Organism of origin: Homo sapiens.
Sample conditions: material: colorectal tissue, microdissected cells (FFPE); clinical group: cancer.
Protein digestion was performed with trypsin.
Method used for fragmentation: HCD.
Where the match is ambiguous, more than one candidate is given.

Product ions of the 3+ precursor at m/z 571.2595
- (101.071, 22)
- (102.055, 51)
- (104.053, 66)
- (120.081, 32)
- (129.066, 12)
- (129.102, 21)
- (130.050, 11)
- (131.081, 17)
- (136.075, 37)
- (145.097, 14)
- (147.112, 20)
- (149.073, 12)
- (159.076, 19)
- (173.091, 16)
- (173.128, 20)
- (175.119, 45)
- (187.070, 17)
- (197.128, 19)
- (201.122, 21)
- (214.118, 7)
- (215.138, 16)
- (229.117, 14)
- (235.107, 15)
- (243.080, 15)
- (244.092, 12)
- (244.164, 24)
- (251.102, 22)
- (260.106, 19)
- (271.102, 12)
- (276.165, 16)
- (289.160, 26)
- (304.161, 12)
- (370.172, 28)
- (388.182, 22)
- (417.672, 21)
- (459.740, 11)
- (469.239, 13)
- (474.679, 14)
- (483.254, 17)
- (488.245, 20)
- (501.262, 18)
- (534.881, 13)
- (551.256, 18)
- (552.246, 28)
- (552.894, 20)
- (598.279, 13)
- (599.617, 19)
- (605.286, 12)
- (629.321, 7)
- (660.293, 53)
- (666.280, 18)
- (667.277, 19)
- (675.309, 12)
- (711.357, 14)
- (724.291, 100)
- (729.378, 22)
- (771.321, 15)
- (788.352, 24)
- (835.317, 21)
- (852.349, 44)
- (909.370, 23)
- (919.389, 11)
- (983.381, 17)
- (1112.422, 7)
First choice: ISGGSVVEMQGDEM[+15.9949]TR [confident, 99%]
Precursor mass error: +0.8 ppm | Order not fixed by the main ion series: I1-S2, G3-V6, E13-M14
Ions assigned:
175.119: y(1)
276.165: y(2)
552.246: y(4)
667.277: y(5)
724.291: y(6)
852.349: y(7)
983.381: y(8)
1112.422: y(9)
201.122: b(2)
501.262: b(6)
729.378: b(8)
488.245: y(4)-CH4SO
660.293: y(6)-CH4SO
788.352: y(7)-CH4SO
835.317: y(7)-NH3
417.672: y(7)-H2O++
919.389: y(8)-CH4SO
483.254: b(6)-H2O
711.357: b(8)-H2O
173.128: a(2)
101.071: imm Q
102.055: imm E
104.053: imm M